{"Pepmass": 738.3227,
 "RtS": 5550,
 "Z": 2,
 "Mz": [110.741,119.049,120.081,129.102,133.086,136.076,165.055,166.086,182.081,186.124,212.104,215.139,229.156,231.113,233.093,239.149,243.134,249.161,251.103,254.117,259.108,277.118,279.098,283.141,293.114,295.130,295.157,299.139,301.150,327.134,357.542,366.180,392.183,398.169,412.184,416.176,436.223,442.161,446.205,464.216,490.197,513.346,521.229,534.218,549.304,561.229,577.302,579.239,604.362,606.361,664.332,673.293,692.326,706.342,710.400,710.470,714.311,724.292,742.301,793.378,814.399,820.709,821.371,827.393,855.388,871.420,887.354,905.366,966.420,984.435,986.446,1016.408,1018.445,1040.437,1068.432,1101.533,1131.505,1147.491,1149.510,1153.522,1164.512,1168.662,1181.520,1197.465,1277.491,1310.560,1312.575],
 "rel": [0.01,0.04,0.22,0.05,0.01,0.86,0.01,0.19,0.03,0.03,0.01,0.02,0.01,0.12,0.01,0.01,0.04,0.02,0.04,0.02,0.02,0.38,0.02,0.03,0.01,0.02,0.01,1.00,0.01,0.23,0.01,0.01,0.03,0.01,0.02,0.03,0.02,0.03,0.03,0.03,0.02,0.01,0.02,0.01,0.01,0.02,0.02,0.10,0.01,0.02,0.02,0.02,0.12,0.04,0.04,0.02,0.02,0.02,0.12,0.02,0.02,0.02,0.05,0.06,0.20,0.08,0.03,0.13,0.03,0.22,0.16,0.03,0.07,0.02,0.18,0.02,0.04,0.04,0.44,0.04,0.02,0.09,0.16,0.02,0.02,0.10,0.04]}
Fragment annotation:
y1 +F: 166.09
y2 +E: 295.13
y6: 814.40
y7 +G: 871.42
y8 +D: 986.45
y9 +Y: 1149.51
y10 +Y: 1312.58
b2 +YY: 327.13
b3 +Y: 490.20
b7: 905.37
b8 +Y: 1068.43
b9 +I: 1181.52
b10 +E: 1310.56
y2-18: 277.12
y9-18: 1131.51
b7-18: 887.35
a2: 299.14
a8: 1040.44
a9: 1153.52
int(GK): 186.12
int(IE-28): 215.14
int(IE): 243.13
int(YD-28): 251.10
int(YD): 279.10
int(DGK): 301.15
int(DYI): 392.18
int(DGKD): 416.18
int(YYD): 442.16
int(YDGK): 464.22
imm F: 120.08
imm Y: 136.08
Best match: YYYDGKDYIEF
Chance of being right: 99%
Modifications: none
Formula: C72H90N12O22
Calculated mass: 1474.6293 Da
Precursor error: +1.1 ppm
Backbone bonds with an ion: 9 of 10
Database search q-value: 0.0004
Observed mass: 1474.631 Da
Order not fixed by the main ion series: K6-D7

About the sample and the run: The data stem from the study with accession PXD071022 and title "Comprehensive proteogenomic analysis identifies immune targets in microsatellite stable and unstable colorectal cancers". The sample material stems from Homo sapiens. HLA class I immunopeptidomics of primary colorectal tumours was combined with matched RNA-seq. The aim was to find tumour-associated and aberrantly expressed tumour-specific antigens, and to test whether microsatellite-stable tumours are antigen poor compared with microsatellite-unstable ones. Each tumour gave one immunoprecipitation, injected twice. Conditions of this sample: material: primary tumor tissue (colon); clinical group: colorectal adenocarcinoma; extract: HLA class I peptides (W6/32 immunoprecipitation). These peptides were analyzed without prior protease digestion. The data come from Orbitrap Ascend.